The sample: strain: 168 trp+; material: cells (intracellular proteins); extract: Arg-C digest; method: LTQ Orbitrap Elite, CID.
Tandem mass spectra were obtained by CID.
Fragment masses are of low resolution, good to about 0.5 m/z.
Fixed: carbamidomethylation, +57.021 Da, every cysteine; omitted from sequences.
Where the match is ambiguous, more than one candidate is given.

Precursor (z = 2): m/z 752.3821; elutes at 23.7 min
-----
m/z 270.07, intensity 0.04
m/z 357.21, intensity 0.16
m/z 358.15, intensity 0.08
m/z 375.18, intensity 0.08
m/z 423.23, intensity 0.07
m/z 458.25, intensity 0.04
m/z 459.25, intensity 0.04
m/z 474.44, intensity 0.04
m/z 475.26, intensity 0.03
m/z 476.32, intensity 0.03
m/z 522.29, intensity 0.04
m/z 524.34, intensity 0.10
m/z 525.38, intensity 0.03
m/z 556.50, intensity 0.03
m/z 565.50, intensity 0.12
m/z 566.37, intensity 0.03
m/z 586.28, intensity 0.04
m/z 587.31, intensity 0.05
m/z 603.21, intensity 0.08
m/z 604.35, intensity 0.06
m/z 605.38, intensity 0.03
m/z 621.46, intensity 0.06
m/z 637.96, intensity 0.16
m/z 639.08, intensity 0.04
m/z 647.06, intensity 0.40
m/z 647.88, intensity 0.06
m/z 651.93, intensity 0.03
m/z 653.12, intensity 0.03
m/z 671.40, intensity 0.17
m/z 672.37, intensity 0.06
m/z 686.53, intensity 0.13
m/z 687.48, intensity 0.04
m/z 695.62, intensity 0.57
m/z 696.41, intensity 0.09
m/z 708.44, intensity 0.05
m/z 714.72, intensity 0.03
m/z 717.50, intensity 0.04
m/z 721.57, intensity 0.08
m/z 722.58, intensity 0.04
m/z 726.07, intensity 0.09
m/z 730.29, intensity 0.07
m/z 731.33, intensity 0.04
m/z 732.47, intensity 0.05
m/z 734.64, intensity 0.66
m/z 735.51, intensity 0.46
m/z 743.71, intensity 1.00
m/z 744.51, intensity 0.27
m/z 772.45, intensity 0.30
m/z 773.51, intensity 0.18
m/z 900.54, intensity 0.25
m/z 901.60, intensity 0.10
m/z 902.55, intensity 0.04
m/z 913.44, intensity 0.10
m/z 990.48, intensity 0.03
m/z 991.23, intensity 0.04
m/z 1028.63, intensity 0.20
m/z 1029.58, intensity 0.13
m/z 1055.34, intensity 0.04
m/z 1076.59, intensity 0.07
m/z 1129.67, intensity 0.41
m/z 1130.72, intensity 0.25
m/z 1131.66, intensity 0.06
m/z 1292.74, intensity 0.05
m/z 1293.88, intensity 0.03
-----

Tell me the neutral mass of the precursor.
That works out to 1502.750 Da: (m/z − 1.00728) × 2.

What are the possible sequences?
NPYTQKTFTTFR
How sure: almost certain
Runners-up: none found

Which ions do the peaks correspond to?
- b3-H2O, 357.21
- b3, 375.18
- y3, 423.23
- b4-H2O, 458.25
- b4-NH3, 459.25
- b4, 476.32
- y4, 524.34
- y4 isotope, 525.38
- y9(2+), 565.50
- b5-H2O, 586.28
- b5-NH3, 587.31
- b5, 604.35
- b5 isotope, 605.38
- y10-H2O(2+), 637.96
- y10(2+), 647.06
- y5, 671.40
- y5 isotope, 672.37
- y11-H2O(2+), 686.53
- y11(2+), 695.62
- b6, 732.47
- precursor-H2O(2+), 743.71
- y6, 772.45
- y6 isotope, 773.51
- y7, 900.54
- y7 isotope, 901.60
- y8, 1028.63
- y8 isotope, 1029.58
- y9, 1129.67
- y9 isotope, 1130.72
- y10, 1292.74
- y10 isotope, 1293.88

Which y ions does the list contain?
y3, y4, y5, y6, y7, y8, y9, y10 and y11.